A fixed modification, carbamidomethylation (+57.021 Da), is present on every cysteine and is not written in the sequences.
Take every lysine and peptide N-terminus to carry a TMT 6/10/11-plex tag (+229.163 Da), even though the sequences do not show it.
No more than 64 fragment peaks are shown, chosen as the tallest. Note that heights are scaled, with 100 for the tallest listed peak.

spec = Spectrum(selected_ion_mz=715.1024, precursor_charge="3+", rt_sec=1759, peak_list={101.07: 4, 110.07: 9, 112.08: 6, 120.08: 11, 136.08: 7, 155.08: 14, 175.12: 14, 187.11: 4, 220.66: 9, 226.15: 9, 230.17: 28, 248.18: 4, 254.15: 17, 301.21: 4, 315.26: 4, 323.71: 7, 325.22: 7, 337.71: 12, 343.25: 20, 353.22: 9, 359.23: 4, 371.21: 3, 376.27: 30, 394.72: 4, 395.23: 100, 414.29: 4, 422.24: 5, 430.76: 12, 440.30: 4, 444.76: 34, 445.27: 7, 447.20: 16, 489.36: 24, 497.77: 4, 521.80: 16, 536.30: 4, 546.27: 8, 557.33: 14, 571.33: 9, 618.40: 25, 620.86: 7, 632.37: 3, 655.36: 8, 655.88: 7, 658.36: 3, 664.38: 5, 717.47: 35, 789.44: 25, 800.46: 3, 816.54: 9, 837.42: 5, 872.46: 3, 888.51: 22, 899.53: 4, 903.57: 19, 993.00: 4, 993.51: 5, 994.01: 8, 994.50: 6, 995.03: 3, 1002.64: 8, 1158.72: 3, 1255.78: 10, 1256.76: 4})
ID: LPPHDVPGVVSVVELK
Estimated probability: 99%
Mods: only the fixed ones
Elemental formula: C94[13C]8H169N21[15N]2O26
Precursor mass error: +1.7 ppm
Intensity explained: 72%
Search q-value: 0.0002
Precursor neutral mass: 2142.285 Da
Peaks accounted for: 110.07 is immonium H, 155.08 is internal-PG, 187.11 is internal-VS, 230.17 is intact tag, 254.15 is internal-VPG, 315.26 is a1, 337.71 is b4^2+, 343.25 is b1, 353.22 is internal-VPGV, 359.23 is y4^2+, 376.27 is y1, 395.23 is b5^2+, 440.30 is b2, 444.76 is b6^2+, 447.20 is internal-PPHD, 489.36 is y2, 521.80 is b8^2+, 546.27 is internal-PPHDV, 571.33 is b9^2+, 618.40 is y3, 620.86 is b10^2+, 664.38 is b11^2+, 717.47 is y4, 789.44 is b5, 816.54 is y5, 888.51 is b6, 903.57 is y6, 1002.64 is y7, 1158.72 is y9, 1255.78 is y10

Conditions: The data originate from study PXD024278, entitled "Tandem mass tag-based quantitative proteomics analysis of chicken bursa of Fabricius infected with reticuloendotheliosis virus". Source species: Gallus gallus. The study examines how reticuloendotheliosis virus infection changes the proteome of the chicken bursa of Fabricius over time. Uninfected control chickens were compared with chickens 7, 14, 21 and 28 days after intraperitoneal infection, three chickens per group, using TMT labelling with all groups pooled in each multiplexed set. Sample details: strain: specific-pathogen-free chicken; material: bursa of Fabricius; fraction: 5. Digested with trypsin. Instrument used: Q Exactive Plus. Fragmentation used: HCD.